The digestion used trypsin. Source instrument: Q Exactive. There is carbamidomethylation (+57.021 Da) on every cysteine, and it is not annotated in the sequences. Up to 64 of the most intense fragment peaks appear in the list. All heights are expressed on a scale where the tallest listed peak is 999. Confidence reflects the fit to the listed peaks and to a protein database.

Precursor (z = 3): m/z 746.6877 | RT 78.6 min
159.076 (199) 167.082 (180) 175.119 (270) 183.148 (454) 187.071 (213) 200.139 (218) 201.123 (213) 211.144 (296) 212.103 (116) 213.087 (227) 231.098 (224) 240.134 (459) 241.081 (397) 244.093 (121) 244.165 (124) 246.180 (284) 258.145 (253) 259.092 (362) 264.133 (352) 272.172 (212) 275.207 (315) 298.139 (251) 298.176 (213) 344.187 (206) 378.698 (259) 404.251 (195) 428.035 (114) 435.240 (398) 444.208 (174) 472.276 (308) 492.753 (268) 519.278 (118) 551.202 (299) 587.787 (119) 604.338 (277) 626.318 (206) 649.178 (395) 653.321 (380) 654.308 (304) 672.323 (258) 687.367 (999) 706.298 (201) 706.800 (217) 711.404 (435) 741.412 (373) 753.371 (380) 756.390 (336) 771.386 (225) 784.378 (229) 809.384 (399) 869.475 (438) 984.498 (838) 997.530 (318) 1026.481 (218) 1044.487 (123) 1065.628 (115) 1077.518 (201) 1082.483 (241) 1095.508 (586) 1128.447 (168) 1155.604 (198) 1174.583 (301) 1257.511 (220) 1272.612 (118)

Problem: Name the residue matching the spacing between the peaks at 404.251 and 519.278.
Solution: The observed gap, 115.027, agrees with the residue mass of aspartate (D), 115.027.

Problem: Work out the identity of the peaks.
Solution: 275.207 y2 +KK, 404.251 y3 +E, 519.278 y4 +D, 687.367 y6 +PA, 344.187 y6(2+), 1082.483 y9 +DLS[+79.9663], 259.092 b2 +EE, 672.323 b6, 771.386 b7 +V, 756.390 y7-H3PO4, 378.698 y7-H3PO4(2+), 869.475 y8-H3PO4, 435.240 y8-H3PO4(2+), 984.498 y9-H3PO4, 492.753 y9-H3PO4(2+), 241.081 b2-H2O, 654.308 b6-H2O, 753.371 b7-H2O, 1026.481 b10-NH3, 231.098 a2, 444.208 int. EEKG

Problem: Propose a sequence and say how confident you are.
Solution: EEEKGVVTNGLDLS[+79.9663]PADEKK
Confidence: 99%
Also possible: none

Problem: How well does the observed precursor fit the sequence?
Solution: Error in ppm: -2.3 (calculated m/z 746.6894).

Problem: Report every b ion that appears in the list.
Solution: b2, b6 and b7.